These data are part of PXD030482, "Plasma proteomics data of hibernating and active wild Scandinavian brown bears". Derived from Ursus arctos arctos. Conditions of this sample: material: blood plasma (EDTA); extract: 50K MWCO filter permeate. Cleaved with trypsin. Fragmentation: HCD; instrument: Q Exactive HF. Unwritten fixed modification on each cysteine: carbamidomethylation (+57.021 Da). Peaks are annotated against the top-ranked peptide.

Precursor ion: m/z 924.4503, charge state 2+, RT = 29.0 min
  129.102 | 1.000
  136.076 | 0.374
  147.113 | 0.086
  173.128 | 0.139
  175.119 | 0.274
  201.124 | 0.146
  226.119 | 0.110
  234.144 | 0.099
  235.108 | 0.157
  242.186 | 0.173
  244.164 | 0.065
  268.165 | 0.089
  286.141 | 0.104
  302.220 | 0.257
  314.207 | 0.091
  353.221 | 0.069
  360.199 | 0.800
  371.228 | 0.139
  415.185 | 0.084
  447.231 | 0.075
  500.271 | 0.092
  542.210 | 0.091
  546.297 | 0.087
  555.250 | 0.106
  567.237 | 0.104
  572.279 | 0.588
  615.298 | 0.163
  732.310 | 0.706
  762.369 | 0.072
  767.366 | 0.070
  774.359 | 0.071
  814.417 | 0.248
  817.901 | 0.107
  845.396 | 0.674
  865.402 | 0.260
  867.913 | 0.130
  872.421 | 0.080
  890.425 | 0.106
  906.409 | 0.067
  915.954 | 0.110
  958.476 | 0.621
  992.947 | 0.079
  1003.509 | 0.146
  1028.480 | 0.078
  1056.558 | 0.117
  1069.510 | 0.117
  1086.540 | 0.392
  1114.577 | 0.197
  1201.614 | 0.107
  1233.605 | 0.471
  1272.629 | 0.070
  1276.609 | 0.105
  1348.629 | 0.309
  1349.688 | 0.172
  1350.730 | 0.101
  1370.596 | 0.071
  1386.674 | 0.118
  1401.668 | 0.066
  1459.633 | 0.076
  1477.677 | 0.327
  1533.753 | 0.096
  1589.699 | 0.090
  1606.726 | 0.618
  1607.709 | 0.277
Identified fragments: 175.119 = y1+ +R | 360.199 = y3+ +GQ | 572.279 = y5+ +PD | 732.310 = y6+ +C | 845.396 = y7+ +L | 958.476 = y8+ +L | 1086.540 = y9+ +Q | 1233.605 = y10+ +F | 1348.629 = y11+ +D | 1477.677 = y12+ +E | 1606.726 = y13+ +E | 867.913 = y14++ +K | 242.186 = b2+ +LK | 371.228 = b3+ +E | 500.271 = b4+ +E | 615.298 = b5+ +D | 762.369 = b6+ +F | 890.425 = b7+ +Q | 1003.509 = b8+ +L | 555.250 = y5-NH3+ | 1069.510 = y9-NH3+ | 1589.699 = y13-NH3+ | 353.221 = b3-H2O+ | 872.421 = b7-H2O+
Peptide: LKEEDFQLLCPDGQR
Match confidence: near certain, 99%
Modifications: only the fixed ones
Formula: C79H126N22O27S
Calculated mass: 1846.8883 Da
Cleavages seen: 12 of 14
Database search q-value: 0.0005
Observed mass: 1846.886 Da
Specificity: one end was not made by the enzyme